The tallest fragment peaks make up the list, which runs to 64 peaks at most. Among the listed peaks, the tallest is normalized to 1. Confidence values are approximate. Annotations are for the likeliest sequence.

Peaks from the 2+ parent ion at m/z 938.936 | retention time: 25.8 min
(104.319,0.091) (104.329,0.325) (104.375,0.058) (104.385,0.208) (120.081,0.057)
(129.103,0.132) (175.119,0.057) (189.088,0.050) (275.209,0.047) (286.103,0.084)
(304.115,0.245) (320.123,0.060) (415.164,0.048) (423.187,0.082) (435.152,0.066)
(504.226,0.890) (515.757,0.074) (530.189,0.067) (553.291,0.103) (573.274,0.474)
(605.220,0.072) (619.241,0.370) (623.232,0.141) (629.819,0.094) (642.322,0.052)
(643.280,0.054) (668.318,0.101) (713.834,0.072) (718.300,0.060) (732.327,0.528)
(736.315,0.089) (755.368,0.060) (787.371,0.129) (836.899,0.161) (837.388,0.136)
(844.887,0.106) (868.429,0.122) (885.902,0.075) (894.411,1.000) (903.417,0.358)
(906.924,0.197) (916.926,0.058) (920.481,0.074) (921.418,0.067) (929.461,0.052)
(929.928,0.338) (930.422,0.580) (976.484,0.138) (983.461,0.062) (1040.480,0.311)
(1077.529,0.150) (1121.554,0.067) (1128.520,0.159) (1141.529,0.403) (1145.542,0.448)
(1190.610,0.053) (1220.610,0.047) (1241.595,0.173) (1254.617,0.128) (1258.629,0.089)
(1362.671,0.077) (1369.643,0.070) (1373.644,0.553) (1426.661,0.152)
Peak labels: 275.209 is y(2) +KK; 553.291 is y(4) +MM(ox); 668.318 is y(5) +D; 868.429 is y(7) +TV; 983.461 is y(8) +D; 1040.480 is y(9) +G; 1141.529 is y(10) +T; 1254.617 is y(11) +L; 1369.643 is y(12) +D; 1426.661 is y(13) +G; 713.834 is y(13)++; 787.371 is y(14)++ +F; 844.887 is y(15)++ +D; 189.088 is b(2) +TS; 304.115 is b(3) +D; 623.232 is b(6) +FGD; 736.315 is b(7) +L; 129.103 is y(1)-H2O; 976.484 is y(9)-CH4SO; 1077.529 is y(10)-CH4SO; 1190.610 is y(11)-CH4SO; 1362.671 is y(13)-CH4SO; 755.368 is y(14)-CH4SO++; 286.103 is b(3)-H2O; 605.220 is b(6)-H2O; 718.300 is b(7)-H2O; 906.924 is prec-CH4SO++; 929.928 is prec-H2O++; 930.422 is prec-NH3++; 435.152 is internal-DFGD; 120.081 is imm. F
Candidate peptides:
#1 TSDFGDLTGDTVDMM(ox)KK	45%
#2 TSDFGDLTGDTVDM(ox)MKK	40%
Measured neutral mass: 1875.857 Da

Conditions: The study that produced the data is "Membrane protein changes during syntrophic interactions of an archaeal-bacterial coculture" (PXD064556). The study's record names Nitratidesulfovibrio vulgaris str. Hildenborough and Methanococcus maripaludis S2. Sample conditions: material: whole cells; medium: CCMA medium, anaerobic, 37 °C; time: stationary phase. The digestion used trypsin. How were the spectra acquired? On Orbitrap Exploris 480, using HCD.